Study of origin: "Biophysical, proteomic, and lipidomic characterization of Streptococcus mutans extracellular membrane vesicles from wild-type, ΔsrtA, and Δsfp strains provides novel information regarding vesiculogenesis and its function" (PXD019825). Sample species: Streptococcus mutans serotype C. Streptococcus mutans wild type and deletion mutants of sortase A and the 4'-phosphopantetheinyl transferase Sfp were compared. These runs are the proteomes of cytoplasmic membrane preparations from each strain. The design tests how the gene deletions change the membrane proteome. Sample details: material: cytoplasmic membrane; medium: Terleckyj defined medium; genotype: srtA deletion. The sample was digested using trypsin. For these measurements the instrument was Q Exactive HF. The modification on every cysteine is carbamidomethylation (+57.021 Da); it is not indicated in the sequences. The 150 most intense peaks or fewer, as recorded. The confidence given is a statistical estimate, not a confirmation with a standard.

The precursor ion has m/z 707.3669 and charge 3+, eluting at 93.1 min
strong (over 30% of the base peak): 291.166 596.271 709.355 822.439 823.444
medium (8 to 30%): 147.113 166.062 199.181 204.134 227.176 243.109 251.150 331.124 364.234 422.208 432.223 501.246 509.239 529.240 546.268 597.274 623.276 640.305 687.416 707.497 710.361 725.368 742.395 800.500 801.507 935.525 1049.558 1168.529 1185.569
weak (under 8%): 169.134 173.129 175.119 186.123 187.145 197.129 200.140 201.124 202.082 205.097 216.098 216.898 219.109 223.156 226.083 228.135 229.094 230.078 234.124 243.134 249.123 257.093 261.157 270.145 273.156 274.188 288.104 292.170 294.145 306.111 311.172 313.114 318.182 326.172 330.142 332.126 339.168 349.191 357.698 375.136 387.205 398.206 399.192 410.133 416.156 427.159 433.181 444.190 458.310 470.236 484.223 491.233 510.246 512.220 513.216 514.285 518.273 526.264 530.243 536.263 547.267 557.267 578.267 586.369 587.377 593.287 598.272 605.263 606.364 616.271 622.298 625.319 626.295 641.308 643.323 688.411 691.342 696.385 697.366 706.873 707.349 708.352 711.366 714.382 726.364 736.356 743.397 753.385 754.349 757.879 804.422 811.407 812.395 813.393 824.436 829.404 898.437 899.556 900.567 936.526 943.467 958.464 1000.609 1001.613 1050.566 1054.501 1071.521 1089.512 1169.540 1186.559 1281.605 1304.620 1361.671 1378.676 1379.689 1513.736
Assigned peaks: 147.113 (y1 +K), 204.134 (y2 +G), 291.166 (y3 +S), 422.208 (y4 +M), 509.239 (y5 +S), 596.271 (y6 +S), 709.355 (y7 +L), 822.439 (y8 +I), 935.525 (y9 +I), 1049.558 (y10 +N), 205.097 (b2 +FG), 318.182 (b3 +I), 432.223 (b4 +N), 546.268 (b5 +N), 643.323 (b6 +P), 742.395 (b7 +V), 943.467 (b9 +SN), 1071.521 (b10 +Q), 1185.569 (b11 +N), 186.123 (y2-H2O), 273.156 (y3-H2O), 491.233 (y5-H2O), 578.267 (y6-H2O), 691.342 (y7-H2O), 804.422 (y8-H2O), 1361.671 (y13-NH3), 529.240 (b5-NH3), 626.295 (b6-NH3), 725.368 (b7-NH3), 811.407 (b8-H2O), 812.395 (b8-NH3), 1054.501 (b10-NH3), 1168.529 (b11-NH3), 518.273 (a5), 169.134 (internal PV-CO), 173.129 (internal LS-CO), 197.129 (internal PV), 199.181 (internal II-CO), 200.140 (internal IN-CO), 201.124 (internal LS), 202.082 (internal SN), 227.176 (internal II), 228.135 (internal IN), 229.094 (internal NN), 243.109 (internal NQ), 306.111 (internal SSM), 311.172 (internal NPV), 330.142 (internal SNQ), 398.206 (internal NPVS), 470.236 (internal NQNI), 526.264 (internal PVSNQ), 640.305 (internal PVSNQN), 292.170 (y3 iso1), 510.246 (y5 iso1), 530.243 (b5-NH3 iso1), 547.267 (b5 iso1), 597.274 (y6 iso1), 598.272 (y6 iso2), 641.308 (internal PVSNQN iso1), 710.361 (y7 iso1), 711.366 (y7 iso2), 743.397 (b7 iso1), 813.393 (b8-NH3 iso1), 823.444 (y8 iso1), 936.526 (y9 iso1), 1050.566 (y10 iso1), 1169.540 (b11-NH3 iso1)
ID: FGINNPVSNQNIILSSMSGK, almost certain
PTMs: none | Formula: C91H150N26O30S | Precursor mass error: +2.7 ppm | From protein: YfhO family protein (IGS65_007125, A0AAX1K1T0) | Location: 714-733 | Protein's organism: Streptococcus mutans
Probable second peptide in the scan: TNDIAGDGTTTATVLTQAIVR [z=3] - 175.119 (y1), 216.098 (b2), 274.188 (y2), 331.124 (b3), 458.310 (y4), 586.369 (y5), 687.416 (y6), 800.500 (y7), 1000.609 (y9)